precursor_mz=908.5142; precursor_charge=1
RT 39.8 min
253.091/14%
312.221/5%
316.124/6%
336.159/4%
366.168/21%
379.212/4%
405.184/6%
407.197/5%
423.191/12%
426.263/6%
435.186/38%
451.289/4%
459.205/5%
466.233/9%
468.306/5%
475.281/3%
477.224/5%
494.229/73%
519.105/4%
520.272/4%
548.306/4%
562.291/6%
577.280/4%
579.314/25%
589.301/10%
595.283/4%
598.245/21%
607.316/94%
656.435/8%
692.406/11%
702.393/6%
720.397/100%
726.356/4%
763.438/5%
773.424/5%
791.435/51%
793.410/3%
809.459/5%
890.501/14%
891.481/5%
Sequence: DHIGALLAV - confident, 99%
Modifications: none; Monoisotopic mass: 907.5127 Da; Mass error: -6.4 ppm; Bonds covered: 7 of 8; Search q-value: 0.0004; Protein: Exocyst complex component 3 (EXOC3, O60645); Residues: 691-699; Organism: Homo sapiens; Neutral mass: 907.507 Da; Stretches of unproven order: D1-H2
Marked peaks: {"b2": 253.091, "b3": 366.168, "b4-18": 405.184, "b4": 423.191, "a5": 466.233, "b5": 494.229, "a6": 579.314, "b6-18": 589.301, "b6": 607.316, "y7": 656.435, "a7": 692.406, "b7-18": 702.393, "b7": 720.397, "a8": 763.438, "b8-18": 773.424, "b8": 791.435, "parent-18": 890.501, "parent-17": 891.481}

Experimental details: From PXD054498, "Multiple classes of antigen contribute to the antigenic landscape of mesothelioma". The biological source of the sample is Homo sapiens. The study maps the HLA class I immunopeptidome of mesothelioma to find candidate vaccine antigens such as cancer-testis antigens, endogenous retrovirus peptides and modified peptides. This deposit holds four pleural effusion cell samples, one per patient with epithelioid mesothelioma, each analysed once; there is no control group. Sample details: material: pleural effusion cells; clinical group: epithelioid malignant pleural mesothelioma; extract: HLA class I peptides (W6/32 immunoprecipitation). Sample preparation did not include digestion with a protease. Acquisition instrument: Bruker Daltonics timsTOF series.